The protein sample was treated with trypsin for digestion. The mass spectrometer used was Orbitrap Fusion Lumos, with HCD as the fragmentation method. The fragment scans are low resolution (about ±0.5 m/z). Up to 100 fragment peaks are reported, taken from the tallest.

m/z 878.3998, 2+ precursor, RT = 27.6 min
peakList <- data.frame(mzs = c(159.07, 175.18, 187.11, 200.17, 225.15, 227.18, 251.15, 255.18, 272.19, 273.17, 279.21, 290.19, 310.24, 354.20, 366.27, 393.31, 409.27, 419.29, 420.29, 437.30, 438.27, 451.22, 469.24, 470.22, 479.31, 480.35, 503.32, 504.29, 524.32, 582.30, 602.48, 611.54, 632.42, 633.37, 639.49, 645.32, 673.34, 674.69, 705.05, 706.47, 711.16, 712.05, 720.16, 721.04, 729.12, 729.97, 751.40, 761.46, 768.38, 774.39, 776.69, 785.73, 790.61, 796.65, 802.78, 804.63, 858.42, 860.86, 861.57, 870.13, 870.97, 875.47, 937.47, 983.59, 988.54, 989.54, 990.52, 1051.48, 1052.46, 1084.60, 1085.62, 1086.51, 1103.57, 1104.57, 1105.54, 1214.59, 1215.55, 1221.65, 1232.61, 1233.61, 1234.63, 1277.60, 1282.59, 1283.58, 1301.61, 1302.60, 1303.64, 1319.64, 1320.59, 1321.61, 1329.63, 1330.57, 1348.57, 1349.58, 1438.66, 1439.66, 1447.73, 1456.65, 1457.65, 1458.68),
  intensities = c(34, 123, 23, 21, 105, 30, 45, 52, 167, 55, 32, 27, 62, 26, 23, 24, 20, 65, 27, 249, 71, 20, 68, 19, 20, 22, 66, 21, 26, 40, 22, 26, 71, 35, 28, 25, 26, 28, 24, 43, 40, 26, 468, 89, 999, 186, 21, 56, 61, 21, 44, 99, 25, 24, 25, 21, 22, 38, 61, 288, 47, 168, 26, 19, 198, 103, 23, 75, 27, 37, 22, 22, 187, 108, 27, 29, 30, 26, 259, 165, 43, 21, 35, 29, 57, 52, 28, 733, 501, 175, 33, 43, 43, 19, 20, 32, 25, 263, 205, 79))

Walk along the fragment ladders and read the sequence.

With a charge of 2+, the precursor at m/z 878.3998 amounts to 1754.785 Da as a neutral molecule.

y ions: C-terminus first, starting mass water plus a proton (19.018):
y1 175.18: +156.16 = R
y2 290.19: +115.01 = D
y4 503.32: +213.13 = tentatively G + R, or N + V, order unknown
y5 632.42: +129.10 = E
y6 761.46: +129.04 = E
y7 875.47: +114.01 = N
y8 988.54: +113.07 = L/I
y9 1103.57: +115.03 = D
y10 1232.61: +129.04 = E
y11 1319.64: +87.03 = S
y12 1456.65: +137.01 = H
Subtract the last y ion from the whole peptide (MH+): 299.14 = tentatively L/I + W, order unknown

The b ions, taken from the N-terminus, build up from a proton (1.007):
b(n) 437.30: +436.29 = a gap of unknown composition
b(n) 524.32: +87.02 = S
b(n) 768.38: +244.06 = tentatively D + E, or F + P, or L/I + M, or M(+15.99) + P, order unknown

From these steps alone: [299.14 Da]HSEDLNEE[213.13 Da]DR. L stands for leucine or isoleucine, which have the same mass.

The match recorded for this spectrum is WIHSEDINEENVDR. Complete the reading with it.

Gap 299.14 -> WI (299.163)
Gap 213.13 -> NV (213.111)
Its calculated mass is 1754.786 Da, and the precursor gives 1754.785.

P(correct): 99%
Explained peaks:
| m/z | ion |
|---|---|
| 175.18 | y(1) |
| 272.19 | a(2) or y(2)-H2O |
| 290.19 | y(2) |
| 409.27 | a(3) |
| 419.29 | b(3)-H2O |
| 437.30 | b(3) |
| 503.32 | y(4) |
| 504.29 | y(4) 13C |
| 524.32 | b(4) |
| 632.42 | y(5) |
| 633.37 | y(5) 13C |
| 720.16 | y(12)-H2O 2+ |
| 729.12 | y(12) 2+ |
| 761.46 | y(6) |
| 768.38 | b(6) |
| 785.73 | y(13) 2+ |
| 858.42 | y(7)-NH3 |
| 875.47 | y(7) |
| 988.54 | y(8) |
| 989.54 | y(8) 13C |
| 1086.51 | y(9)-NH3 |
| 1103.57 | y(9) |
| 1104.57 | y(9) 13C |
| 1214.59 | y(10)-H2O |
| 1215.55 | y(10)-NH3 |
| 1232.61 | y(10) |
| 1233.61 | y(10) 13C |
| 1301.61 | y(11)-H2O |
| 1319.64 | y(11) |
| 1320.59 | y(11) 13C |
| 1439.66 | y(12)-NH3 |
| 1456.65 | y(12) |
| 1457.65 | y(12) 13C |